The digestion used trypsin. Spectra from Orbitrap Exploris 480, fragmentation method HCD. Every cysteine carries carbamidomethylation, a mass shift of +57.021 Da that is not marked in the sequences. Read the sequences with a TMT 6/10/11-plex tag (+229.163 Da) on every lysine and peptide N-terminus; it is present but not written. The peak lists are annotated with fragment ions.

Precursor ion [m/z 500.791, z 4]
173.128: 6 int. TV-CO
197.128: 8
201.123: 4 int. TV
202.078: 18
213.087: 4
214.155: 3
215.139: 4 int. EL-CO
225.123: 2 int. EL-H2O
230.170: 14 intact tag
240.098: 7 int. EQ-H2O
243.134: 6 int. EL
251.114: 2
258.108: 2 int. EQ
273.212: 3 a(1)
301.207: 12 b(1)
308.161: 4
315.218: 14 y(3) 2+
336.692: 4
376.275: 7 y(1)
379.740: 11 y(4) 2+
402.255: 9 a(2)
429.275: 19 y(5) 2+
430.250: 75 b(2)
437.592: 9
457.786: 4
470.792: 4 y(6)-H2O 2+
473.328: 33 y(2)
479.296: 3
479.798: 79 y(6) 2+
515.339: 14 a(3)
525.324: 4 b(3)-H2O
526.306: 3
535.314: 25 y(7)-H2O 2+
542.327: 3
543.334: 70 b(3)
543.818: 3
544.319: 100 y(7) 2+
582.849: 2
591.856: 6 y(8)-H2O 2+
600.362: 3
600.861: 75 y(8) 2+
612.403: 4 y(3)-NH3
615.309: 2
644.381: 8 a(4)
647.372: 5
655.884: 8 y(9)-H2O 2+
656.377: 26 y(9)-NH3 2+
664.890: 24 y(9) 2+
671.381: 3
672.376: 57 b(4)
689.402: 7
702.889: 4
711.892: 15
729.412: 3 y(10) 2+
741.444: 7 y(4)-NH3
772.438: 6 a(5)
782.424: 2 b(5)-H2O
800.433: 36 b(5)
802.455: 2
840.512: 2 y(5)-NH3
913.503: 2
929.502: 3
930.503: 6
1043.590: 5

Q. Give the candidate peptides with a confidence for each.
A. AELEQLETVERPK, 99%

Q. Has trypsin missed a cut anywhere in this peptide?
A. None present.